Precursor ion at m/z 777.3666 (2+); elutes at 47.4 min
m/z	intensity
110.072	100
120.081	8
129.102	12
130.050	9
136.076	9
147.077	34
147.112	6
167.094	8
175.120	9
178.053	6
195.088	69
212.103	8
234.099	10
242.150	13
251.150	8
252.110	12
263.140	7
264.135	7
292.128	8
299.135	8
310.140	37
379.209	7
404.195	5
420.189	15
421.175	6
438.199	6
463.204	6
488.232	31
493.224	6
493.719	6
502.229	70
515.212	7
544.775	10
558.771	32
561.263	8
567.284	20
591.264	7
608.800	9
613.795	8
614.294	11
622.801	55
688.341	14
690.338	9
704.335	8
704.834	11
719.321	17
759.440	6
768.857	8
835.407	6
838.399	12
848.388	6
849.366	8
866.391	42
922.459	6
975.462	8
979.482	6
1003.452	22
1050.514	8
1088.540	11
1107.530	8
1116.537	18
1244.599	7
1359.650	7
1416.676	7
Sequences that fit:
  HGGPNQQFHLQYQ | 0.99
Mods: none
Chemical formula: C69H96N22O20
Monoisotopic mass: 1552.7171 Da
Precursor error: +1.0 ppm
Bonds covered: 11 of 12
Residues the ladder does not order: P4-N5
Interpreted peaks:
- imm H, 110.072
- b_9^2+, 502.229
- b_2, 195.088
- b_11^2+, 622.801
- b_8, 866.391
- y_2, 310.140
- y_1, 147.077
- b_10^2+, 558.771
- b_9, 1003.452
- b_10, 1116.537
- b_7, 719.321
- y_3-H2O, 420.189
- y_5, 688.341
- internal LQ, 242.150
- a_8, 838.399
- b_3, 252.110
- b_11-H2O^2+ isotope, 614.294
- b_12^2+ isotope, 704.834
- a_10, 1088.540
- b_3-H2O, 234.099
- imm Y, 136.076
- y_1-NH3, 130.050
- imm F, 120.081
- a_2, 167.094
- b_8-NH3, 849.366
- a_9, 975.462
- b_12^2+, 704.335
- precursor-NH3^2+, 768.857
- y_2-H2O, 292.128
- b_11-H2O^2+, 613.795
- internal HL, 251.150
- internal PN, 212.103
- y_12, 1416.676
- y_11, 1359.650
- b_6, 591.264
- internal HLQ, 379.209
- b_11, 1244.599
- b_9-NH3^2+, 493.719
- y_3-NH3, 421.175
- y_3, 438.199
- b_9-H2O^2+, 493.224
- y_6, 835.407
- b_8-H2O, 848.388
- b_5, 463.204
- internal QQF, 404.195

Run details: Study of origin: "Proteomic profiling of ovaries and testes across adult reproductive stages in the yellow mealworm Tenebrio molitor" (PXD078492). Organism(s): Tenebrio molitor. Sample conditions: material: ovary; time: 1 days post-eclosion. The proteins underwent trypsin digestion. Acquired on Q Exactive HF with HCD.